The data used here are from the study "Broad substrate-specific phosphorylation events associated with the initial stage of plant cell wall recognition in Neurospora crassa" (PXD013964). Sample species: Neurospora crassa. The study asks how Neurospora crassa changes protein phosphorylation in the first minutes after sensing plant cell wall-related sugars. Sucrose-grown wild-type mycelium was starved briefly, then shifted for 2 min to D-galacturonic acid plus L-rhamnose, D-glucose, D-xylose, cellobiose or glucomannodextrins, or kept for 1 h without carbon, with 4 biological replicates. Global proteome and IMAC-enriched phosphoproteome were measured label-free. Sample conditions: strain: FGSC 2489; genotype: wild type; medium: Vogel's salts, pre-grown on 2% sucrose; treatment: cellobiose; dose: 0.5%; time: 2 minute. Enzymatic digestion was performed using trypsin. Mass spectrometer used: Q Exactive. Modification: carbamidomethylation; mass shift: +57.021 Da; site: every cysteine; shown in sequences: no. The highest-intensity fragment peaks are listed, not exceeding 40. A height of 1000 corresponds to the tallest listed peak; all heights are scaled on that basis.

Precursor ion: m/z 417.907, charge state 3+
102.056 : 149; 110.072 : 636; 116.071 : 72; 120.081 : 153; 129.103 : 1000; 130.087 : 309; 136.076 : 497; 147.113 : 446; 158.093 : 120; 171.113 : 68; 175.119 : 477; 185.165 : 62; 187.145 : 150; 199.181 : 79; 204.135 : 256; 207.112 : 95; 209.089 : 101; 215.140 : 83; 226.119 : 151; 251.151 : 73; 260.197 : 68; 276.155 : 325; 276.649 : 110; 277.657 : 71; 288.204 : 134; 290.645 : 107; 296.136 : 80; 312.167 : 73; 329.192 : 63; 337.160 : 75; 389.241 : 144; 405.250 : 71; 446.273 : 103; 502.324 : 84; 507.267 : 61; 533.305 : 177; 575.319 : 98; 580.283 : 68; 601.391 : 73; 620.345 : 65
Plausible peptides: unidentified
Neutral mass: 1250.699 Da